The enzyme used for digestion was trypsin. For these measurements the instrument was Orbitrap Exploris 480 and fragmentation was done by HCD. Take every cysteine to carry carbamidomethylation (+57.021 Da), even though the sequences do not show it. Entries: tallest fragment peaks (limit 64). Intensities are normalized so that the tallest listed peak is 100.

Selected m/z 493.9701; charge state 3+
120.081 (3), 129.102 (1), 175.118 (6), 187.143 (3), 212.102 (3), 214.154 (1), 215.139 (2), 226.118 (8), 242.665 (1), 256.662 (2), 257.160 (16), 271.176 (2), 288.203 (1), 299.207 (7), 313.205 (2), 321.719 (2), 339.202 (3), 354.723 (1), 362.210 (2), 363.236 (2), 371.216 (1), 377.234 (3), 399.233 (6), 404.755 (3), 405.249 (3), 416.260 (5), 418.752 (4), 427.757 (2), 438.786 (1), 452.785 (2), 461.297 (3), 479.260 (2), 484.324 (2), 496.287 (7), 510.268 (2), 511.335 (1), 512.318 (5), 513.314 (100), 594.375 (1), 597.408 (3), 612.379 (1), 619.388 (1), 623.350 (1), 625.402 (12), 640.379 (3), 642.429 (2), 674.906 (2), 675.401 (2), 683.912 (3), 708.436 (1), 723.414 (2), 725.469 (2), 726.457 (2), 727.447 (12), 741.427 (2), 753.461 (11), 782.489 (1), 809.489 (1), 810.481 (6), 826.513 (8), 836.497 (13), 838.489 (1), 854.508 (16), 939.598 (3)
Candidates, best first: {"LERLLQTLPQLR": "99%"}
PTMs: none
Formula: C66H118N20O18
Precursor error: -3.3 ppm
Share of listed intensity explained: 79%
Cleavages seen: 11 of 11
Assigned peaks: 175.118 y1, 288.203 y2, 416.260 y3, 513.314 y4, 257.160 y4++, 727.447 y6, 619.388 y10++, 683.912 y11++, 399.233 b3, 512.318 b4, 256.662 b4++, 625.402 b5, 313.205 b5++, 753.461 b6, 377.234 b6++, 854.508 b7, 427.757 b7++, 271.176 y2-NH3, 496.287 y4-NH3, 674.906 y11-H2O++, 675.401 y11-NH3++, 836.497 b7-H2O, 418.752 b7-H2O++, 215.139 a2, 484.324 a4, 597.408 a5, 725.469 a6, 826.513 a7, 226.118 internal PQ, 339.202 internal LPQ, 511.335 internal RLLQ